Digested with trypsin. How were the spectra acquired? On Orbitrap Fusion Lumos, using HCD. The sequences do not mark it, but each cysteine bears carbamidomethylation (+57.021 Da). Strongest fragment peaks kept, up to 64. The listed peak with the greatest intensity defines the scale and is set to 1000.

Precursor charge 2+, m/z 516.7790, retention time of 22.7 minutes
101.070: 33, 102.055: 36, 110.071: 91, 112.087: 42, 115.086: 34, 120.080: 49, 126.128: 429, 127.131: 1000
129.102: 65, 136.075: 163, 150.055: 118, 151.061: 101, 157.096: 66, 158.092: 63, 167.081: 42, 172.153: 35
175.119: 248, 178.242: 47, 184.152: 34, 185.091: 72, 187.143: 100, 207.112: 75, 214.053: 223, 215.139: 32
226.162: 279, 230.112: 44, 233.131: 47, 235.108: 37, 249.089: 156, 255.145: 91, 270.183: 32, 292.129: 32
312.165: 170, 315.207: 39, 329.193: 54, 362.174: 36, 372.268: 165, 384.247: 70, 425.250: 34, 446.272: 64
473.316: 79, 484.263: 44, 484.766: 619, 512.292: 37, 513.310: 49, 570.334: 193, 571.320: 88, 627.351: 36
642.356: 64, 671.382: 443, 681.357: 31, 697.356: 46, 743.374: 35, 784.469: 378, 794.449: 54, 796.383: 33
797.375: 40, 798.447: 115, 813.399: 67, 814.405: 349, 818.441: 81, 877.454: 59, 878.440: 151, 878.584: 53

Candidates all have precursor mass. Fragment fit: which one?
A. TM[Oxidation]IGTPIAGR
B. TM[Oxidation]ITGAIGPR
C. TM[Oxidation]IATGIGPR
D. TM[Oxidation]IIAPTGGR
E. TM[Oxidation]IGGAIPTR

Choose B, TM[Oxidation]ITGAIGPR.

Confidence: 99%
What each peak is: 112.087 is Imm-R-NH3 | 158.092 is y1-NH3 | 175.119 is y1 | 185.091 is b2-CH4SO | 230.112 is int. TGA | 249.089 is b2 | 255.145 is y2-NH3 | 312.165 is y3-NH3 | 329.193 is y3 | 362.174 is b3 | 425.250 is y4-NH3 | 513.310 is y5 | 570.334 is y6 | 671.382 is y7 | 743.374 is b8-H2O | 784.469 is y8